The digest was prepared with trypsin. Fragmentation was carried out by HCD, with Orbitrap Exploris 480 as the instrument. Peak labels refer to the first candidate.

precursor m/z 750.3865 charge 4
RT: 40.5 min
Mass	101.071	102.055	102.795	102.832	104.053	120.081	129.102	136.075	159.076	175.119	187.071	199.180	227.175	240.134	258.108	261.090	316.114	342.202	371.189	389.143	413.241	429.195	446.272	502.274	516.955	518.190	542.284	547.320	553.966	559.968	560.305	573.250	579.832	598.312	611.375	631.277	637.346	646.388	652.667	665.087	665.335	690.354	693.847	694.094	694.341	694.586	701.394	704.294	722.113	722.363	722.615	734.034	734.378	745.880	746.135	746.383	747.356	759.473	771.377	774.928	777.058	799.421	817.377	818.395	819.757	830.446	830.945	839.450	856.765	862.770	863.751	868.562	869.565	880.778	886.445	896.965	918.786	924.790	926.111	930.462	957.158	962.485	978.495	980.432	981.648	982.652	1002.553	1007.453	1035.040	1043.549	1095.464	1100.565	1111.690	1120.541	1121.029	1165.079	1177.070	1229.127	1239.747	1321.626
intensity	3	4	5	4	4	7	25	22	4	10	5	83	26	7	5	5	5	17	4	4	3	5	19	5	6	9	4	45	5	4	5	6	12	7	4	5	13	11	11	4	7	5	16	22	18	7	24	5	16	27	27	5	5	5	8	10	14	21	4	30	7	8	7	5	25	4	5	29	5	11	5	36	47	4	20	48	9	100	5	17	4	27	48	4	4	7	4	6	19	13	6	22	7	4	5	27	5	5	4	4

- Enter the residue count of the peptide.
  Its length is 26 residues.

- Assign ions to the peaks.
  - 924.79: y24+++
- 199.18: a2+
- 896.97: y16++
- 978.50: y17++
- 547.32: y5+
- 774.93: y14++
- 839.45: y15++
- 722.36: y25++++ iso1
- 962.49: y25+++
- 722.62: y25++++ iso2
- 1165.08: y20++
- 227.18: b2+
- 819.76: y21+++
- 701.39: y13++
- 694.09: y24++++ iso1
- 1100.57: y19++
- 136.08: Imm-Y
- 759.47: y7+
- 886.45: y23+++
- 446.27: y4+
- 1035.04: y18++
- 694.34: y24++++ iso2
- 930.46: b8+
- 342.20: b3+
- 693.85: y24++++
- 722.11: y25++++
- 747.36: b19+++
- 1043.55: b9+
- 637.35: y12++
- 579.83: y11++
- 862.77: y22+++
- 652.67: y17+++
- 646.39: y6+
- 746.38: precursor-NH3++++ iso1
- 175.12: y1+
- 799.42: b7+
- 746.14: precursor-NH3++++
- 120.08: Imm-F
- 777.06: y20+++
- 598.31: y16+++
- 694.59: y24++++ iso3
- 665.34: y23++++ iso1
- 516.96: y14+++
- 1177.07: b20++
- 429.20: int. LDAE
- 316.11: int. DAE
- 560.31: y15+++ iso1
- 1229.13: y21++
- 690.35: y18+++
- 261.09: int. EM
- 187.07: int. DA
- 745.88: precursor-H2O++++
- 734.03: y19+++
- 830.95: y15-NH3++
- 559.97: y15+++
- 542.28: b5+
- 1120.54: b19++
- 665.09: y23++++
- 102.06: Imm-E
- 1002.55: y10+
- 830.45: y15-H2O++
- 1321.63: b11+
- 104.05: Imm-M
- 159.08: int. TG
- 413.24: b4+

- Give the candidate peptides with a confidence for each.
  LLDAEKEMLYDEFKDRAGDLVTGTIR
Conf.: almost certain, 99%